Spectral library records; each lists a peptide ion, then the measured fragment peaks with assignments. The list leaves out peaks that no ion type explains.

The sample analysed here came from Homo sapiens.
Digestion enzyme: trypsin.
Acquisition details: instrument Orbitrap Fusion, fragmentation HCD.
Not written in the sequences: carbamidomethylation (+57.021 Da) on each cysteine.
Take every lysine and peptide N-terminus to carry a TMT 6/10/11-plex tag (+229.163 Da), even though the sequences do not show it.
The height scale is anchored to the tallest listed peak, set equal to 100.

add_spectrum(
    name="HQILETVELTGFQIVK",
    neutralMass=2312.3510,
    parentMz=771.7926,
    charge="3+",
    moz=[475.344, 376.275, 467.271, 588.429, 590.332, 1179.658, 920.579, 230.170, 476.277, 716.487, 850.499, 120.081, 516.805, 425.752, 1021.624, 721.459, 1050.614, 608.373, 863.560, 688.396, 525.812, 110.071, 933.538, 361.232, 1032.605, 495.289],
    RelativeIntensity=[100, 85, 82, 69, 62, 50, 48, 38, 38, 33, 33, 30, 30, 27, 25, 23, 22, 21, 19, 15, 14, 14, 13, 13, 12, 12],
    assignment=["y2+", "y1+", "b6-H2O++", "y3+", "b8++", "b8+", "y6+", "intact tag", "b6++", "y4+", "b5+", "immonium F", "b7-H2O++", "b5++", "y7+", "b4+", "b7+", "b3+", "y5+", "b10-H2O++", "b7++", "immonium H", "b6-H2O+", "b4++", "b7-H2O+", "b2+"]
)
Estimated confidence: 99%

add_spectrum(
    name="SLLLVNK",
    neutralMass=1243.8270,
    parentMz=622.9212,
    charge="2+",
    moz=[230.170, 543.371, 656.455, 490.319, 589.387, 702.471, 430.286, 317.202, 376.275, 755.524, 815.556, 614.413, 472.311, 613.916, 928.638, 402.291, 869.566, 289.207],
    RelativeIntensity=[100, 54, 52, 47, 47, 44, 43, 31, 31, 31, 30, 22, 16, 15, 15, 13, 13, 7],
    assignment=["intact tag", "b3+", "b4+", "y2+", "y3+", "y4+", "b2+", "b1+", "y1+", "b5+", "y5+", "precursor-NH3++", "y2-H2O+", "precursor-H2O++", "y6+", "a2+", "b6+", "a1+"]
)
Estimated confidence: 99%

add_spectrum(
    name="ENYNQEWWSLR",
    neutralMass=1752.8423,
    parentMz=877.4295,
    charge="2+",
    moz=[1007.464, 868.919, 230.170, 159.092, 175.119, 747.394, 1193.542, 359.213, 1395.643, 473.256, 331.218, 750.362, 868.424, 1118.540, 561.315, 636.320, 979.469, 1281.603, 1379.623, 608.326, 375.235, 358.208, 1004.496, 271.176, 1165.545, 1466.651, 158.092, 544.287, 288.203, 990.434, 1449.640, 445.260, 1378.626, 1101.509, 201.124, 173.128, 730.371],
    RelativeIntensity=[100, 88, 70, 62, 60, 55, 55, 46, 42, 32, 27, 26, 26, 24, 20, 20, 19, 19, 18, 18, 17, 16, 15, 14, 12, 11, 11, 11, 10, 9, 9, 8, 8, 8, 7, 7, 6],
    assignment=["b6+", "precursor-NH3++", "intact tag", "immonium W", "y1+", "y5+", "b7+", "b1+", "y10+", "b2+", "a1+", "b4+", "precursor-H2O++", "y8+", "y4+", "b3+", "a6+", "y9+", "b8+", "a3+", "y3+", "y3-NH3+", "y7+", "y2-NH3+", "a7+", "b9+", "y1-NH3+", "y4-NH3+", "y2+", "b6-NH3+", "b9-NH3+", "a2+", "y10-NH3+", "y8-NH3+", "int(SL)", "int(SL-CO)", "y5-NH3+"]
)
Estimated confidence: 99%

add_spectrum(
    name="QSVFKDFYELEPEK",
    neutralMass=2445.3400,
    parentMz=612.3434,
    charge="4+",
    moz=[801.933, 602.371, 301.689, 582.345, 655.880, 376.276, 737.411, 505.318, 858.475, 922.997, 136.076, 120.081, 102.055, 230.170, 713.405, 731.415, 524.832, 487.308, 544.328, 243.134, 620.358, 215.139, 209.092, 293.113, 358.229, 445.263, 199.108, 227.103, 793.427],
    RelativeIntensity=[100, 95, 42, 38, 38, 33, 32, 24, 20, 18, 14, 10, 10, 10, 8, 7, 7, 6, 5, 4, 4, 4, 4, 4, 3, 3, 3, 3, 2],
    assignment=["b9++", "y3+", "y3++", "b6++", "b7++", "y1+", "b8++", "y2+", "b10++", "b11++", "immonium Y", "immonium F", "immonium E", "intact tag", "y4-H2O+", "y4+", "b5++", "y2-H2O+", "b3+", "int(EL)", "int(FKD)", "int(EL-CO)", "int(EP-H2O)", "int(YE)", "b1+", "b2+", "int(EP-CO)", "int(EP)", "b9-NH3++"]
)
Estimated confidence: 99%